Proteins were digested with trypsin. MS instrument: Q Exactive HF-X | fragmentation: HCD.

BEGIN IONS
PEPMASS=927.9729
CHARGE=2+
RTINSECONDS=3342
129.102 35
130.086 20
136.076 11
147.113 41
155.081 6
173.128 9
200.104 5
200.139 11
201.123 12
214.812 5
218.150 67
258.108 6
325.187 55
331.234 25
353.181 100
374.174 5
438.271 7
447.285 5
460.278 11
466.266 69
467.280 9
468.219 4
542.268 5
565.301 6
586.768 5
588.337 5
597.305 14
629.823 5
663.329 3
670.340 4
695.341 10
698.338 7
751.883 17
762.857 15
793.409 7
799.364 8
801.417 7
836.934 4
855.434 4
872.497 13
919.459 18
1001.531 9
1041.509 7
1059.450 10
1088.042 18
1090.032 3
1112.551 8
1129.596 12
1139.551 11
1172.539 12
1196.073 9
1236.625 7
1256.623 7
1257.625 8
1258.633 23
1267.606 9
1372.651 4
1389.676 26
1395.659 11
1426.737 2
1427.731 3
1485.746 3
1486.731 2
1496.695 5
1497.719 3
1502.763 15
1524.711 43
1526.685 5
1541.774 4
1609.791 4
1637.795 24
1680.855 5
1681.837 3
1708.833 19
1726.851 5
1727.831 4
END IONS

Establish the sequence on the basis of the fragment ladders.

Precursor at m/z 927.9729 and 2+, hence neutral mass 1853.931 Da.

y ions, from the C-terminus, starting at water plus a proton (19.018):
y1 147.113: +128.095 = K
y2 218.150: +71.037 = A
y3 331.234: +113.084 = L/I
y4 460.278: +129.044 = E
y5 588.337: +128.059 = Q
y7 872.497: +284.160 = maybe Q + R; order not shown
y8 1001.531: +129.034 = E
y9 1129.596: +128.065 = Q
y10 1258.633: +129.037 = E
y11 1389.676: +131.043 = M
y12 1502.763: +113.087 = L/I
Interval from the last y ion to the full peptide (MH+): 352.18 = residues left unassigned

From the N-terminus, the b series, with one proton (1.007) as its origin:
b? 353.181: +352.174 = residues left unassigned
b? 466.266: +113.085 = L/I
b? 597.305: +131.039 = M
b? 1139.551: +542.246 = residues left unassigned
b? 1267.606: +128.055 = Q
b? 1395.659: +128.053 = Q
b? 1524.711: +129.052 = E
b? 1637.795: +113.084 = L/I
b? 1708.833: +71.038 = A
Going from the last b ion to the whole peptide (MH+ minus water): 128.09 = K

The complement of y 872.497 lies 156.10 from b 1139.551: R

Together the steps give [gap 352.174]LMEQERQQELAK, with each open stretch written as its mass. Mass does not tell L from I, so L stands for either.

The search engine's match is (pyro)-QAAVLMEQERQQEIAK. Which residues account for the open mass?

352.174: (pyro)-QAAV, 352.175 by calculation
Peptide mass: 1853.931 Da (calculated).

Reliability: almost certain
Fragment assignments: y1-H2O+ 129.102, y1-NH3+ 130.086, y1+ 147.113, a2+ 155.081, y2-H2O+ 200.139, y2-NH3+ 201.123, y2+ 218.150, int. EQ 258.108, a4+ 325.187, y3+ 331.234, b4+ 353.181, int. LME 374.174, a5+ 438.271, y4+ 460.278, b5+ 466.266, int. QERQ 542.268, y9++ 565.301, y5+ 588.337, b6+ 597.305, y10++ 629.823, y11++ 695.341, b12++ 698.338, y12++ 751.883, b13++ 762.857, y13++ 801.417, y14++ 836.934, y7+ 872.497, prec-NH3++ 919.459, y8+ 1001.531, y9+ 1129.596, b10+ 1139.551, y10+ 1258.633, b11+ 1267.606, y11-NH3+ 1372.651, y11+ 1389.676, b12+ 1395.659, y12-NH3+ 1485.746, y12+ 1502.763, b13+ 1524.711, a14+ 1609.791, b14+ 1637.795, b15+ 1708.833